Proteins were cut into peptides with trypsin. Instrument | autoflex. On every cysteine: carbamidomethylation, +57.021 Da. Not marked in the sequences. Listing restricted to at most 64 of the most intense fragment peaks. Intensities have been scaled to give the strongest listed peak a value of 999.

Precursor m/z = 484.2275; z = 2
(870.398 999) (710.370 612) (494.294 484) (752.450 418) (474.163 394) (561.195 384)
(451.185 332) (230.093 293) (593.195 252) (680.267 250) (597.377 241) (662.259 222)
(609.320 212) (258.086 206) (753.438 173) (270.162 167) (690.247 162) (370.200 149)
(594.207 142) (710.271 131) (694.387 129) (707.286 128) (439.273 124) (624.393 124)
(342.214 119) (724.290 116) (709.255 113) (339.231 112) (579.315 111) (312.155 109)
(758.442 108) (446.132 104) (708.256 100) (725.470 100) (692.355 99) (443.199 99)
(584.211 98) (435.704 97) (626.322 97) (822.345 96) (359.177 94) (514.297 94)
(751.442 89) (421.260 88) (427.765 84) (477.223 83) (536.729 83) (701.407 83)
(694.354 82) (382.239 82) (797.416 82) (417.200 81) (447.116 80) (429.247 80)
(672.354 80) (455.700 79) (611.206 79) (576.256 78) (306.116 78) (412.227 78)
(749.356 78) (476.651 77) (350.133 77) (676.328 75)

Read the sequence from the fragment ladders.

Precursor: m/z 484.2275; charge: 2+; neutral mass: 966.440 Da.

The y ladder begins at 19.018 (water plus a proton) and is read from the C-terminus:
y ion 494.294: +475.276 = an open gap
y ion 609.320: +115.026 = D
y ion 710.370: +101.050 = T
y ion 870.398: +160.028 = C(+57.02)
MH+ exceeds the last y ion by 97.05, corresponding to P

Reading the b ions from the N-terminus, with a proton (1.007) as the start:
b2 258.086: +257.079 = a gap that fits C(+57.02) + P (order open)
b4 474.163: +216.077 = a gap that fits D + T, or E + S (order open)
b5 561.195: +87.032 = S
b6 708.256: +147.061 = F
From the last b ion to the whole peptide (MH+, less water): 241.18 = a gap that fits K + L/I (order open)

These singly charged ions give only part of the sequence: PCTDSF{241.18}.

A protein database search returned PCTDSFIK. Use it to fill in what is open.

- IK: calculated 241.179, observed 241.18
Whole peptide: calculated 966.448 Da, measured 966.440.

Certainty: 0.99
Assigned peaks:
ion	m/z
y4	494.29
y5	609.32
y6	710.37
y7	870.40
y7^2	435.70
b2	258.09
b4	474.16
b5	561.20
b6	708.26
y6-18	692.36
b6-18	690.25
a2	230.09
a6	680.27
internal DSF	350.13